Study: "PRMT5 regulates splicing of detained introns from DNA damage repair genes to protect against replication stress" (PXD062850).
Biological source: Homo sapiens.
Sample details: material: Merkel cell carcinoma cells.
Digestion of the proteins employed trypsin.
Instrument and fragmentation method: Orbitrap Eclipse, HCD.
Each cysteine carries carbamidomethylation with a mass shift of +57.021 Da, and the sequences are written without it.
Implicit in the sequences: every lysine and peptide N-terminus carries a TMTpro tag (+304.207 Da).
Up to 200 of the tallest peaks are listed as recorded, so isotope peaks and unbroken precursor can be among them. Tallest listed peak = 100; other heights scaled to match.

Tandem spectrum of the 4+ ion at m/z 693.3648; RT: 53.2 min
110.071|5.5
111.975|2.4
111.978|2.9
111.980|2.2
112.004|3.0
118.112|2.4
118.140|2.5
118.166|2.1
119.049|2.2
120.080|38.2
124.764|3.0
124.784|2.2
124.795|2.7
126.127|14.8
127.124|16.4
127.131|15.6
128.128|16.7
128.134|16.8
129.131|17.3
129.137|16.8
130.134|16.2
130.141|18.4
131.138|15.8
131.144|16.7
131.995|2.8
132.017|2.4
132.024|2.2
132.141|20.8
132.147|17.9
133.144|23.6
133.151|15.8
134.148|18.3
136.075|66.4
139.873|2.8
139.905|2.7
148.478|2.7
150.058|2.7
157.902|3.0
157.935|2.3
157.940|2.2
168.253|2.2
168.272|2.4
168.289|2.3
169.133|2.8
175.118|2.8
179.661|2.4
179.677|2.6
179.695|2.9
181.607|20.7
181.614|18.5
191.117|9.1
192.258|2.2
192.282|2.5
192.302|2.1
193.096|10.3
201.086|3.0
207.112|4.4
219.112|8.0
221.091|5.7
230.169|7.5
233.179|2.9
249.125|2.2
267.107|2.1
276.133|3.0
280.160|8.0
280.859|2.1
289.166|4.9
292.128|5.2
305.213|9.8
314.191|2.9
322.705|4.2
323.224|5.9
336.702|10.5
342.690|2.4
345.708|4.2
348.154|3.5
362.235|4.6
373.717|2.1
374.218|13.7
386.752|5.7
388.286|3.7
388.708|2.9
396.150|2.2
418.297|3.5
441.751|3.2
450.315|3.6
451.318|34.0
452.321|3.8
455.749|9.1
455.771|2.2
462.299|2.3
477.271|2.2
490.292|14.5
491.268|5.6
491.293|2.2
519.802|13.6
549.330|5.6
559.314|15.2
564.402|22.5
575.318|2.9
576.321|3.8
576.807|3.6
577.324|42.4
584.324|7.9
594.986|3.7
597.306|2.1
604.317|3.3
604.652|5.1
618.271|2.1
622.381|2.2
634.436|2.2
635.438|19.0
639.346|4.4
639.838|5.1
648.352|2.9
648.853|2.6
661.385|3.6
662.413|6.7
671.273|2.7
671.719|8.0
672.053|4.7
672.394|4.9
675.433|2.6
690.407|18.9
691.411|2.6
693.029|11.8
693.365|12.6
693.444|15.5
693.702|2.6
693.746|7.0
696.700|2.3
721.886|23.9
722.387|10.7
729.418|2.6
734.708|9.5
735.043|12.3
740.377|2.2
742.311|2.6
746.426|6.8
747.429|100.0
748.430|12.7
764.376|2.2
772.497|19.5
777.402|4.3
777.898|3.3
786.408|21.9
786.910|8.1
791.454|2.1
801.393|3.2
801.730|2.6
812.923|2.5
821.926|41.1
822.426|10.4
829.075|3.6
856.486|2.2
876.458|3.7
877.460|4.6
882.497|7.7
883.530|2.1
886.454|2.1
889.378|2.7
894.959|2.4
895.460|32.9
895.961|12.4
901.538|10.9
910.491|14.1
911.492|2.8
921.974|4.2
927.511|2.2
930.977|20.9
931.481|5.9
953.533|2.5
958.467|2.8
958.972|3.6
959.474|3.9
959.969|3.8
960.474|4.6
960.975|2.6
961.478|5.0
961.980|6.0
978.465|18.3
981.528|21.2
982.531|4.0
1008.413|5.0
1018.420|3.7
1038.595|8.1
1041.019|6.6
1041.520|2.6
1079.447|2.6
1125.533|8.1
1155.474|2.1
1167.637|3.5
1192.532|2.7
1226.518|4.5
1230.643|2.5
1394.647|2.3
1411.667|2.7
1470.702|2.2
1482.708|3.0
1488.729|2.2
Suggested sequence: GQSLGYAFAEFQEHEHALK
Certainty: almost certain, 99%
Modified residues: only the fixed ones
Molecular formula: C114[13C]14H190N28[15N]4O36
Calculated monoisotopic mass: 2769.4372 Da
Explained intensity: 70%
Bonds covered: 18 of 18
Observed mass: 2769.430 Da
Order not shown by the fragments: none
Assigned peaks:
y1 451.318
y2 564.402
y3 635.438
y4 772.497
y4++ 386.752
y5 901.538
y6 1038.595
y6++ 519.802
y7 1167.637
y7++ 584.324
y8++ 648.352
y9++ 721.886
y10++ 786.408
y11++ 821.926
y12++ 895.460
y12+++ 597.306
y13++ 930.977
y15++ 1041.019
b1 362.235
b2 490.292
b3 577.324
b4 690.407
b5 747.429
b6 910.491
b7 981.528
y5-H2O 883.530
y7-H2O++ 575.318
y8-H2O++ 639.346
y8-NH3++ 639.838
y10-H2O++ 777.402
y11-H2O++ 812.923
y12-H2O++ 886.454
y13-H2O++ 921.974
b3-H2O 559.314
b5-H2O 729.418
a2 462.299
a3 549.330
a4 662.413
a6 882.497
a7 953.533
precursor++++ 693.365
internal-AF-CO 191.117
internal-GY-CO 193.096
internal-AE 201.086
internal-AF 219.112
internal-GY 221.091
internal-EH 267.107
internal-FQ 276.133
internal-GYA 292.128
internal-FAE 348.154
internal-EHE 396.150
H immonium 110.071
F immonium 120.080
Y immonium 136.075
tag ion 305.213
reporter ion 126.127
reporter ion 127.124
reporter ion 127.131
reporter ion 128.128
reporter ion 128.134
reporter ion 129.131
reporter ion 129.137
reporter ion 130.134
reporter ion 130.141
reporter ion 131.138
reporter ion 131.144
reporter ion 132.141
reporter ion 132.147
reporter ion 133.144
reporter ion 133.151
reporter ion 134.148
y1 13C 452.321
b2 13C 491.293
y8++ 13C 648.853
b4 13C 691.411
y9++ 13C 722.387
b5 13C 748.430
y10-H2O++ 13C 777.898
y10++ 13C 786.910
y11++ 13C 822.426
y12++ 13C 895.961
b6 13C 911.492
y13++ 13C 931.481
b7 13C 982.531
y15++ 13C 1041.520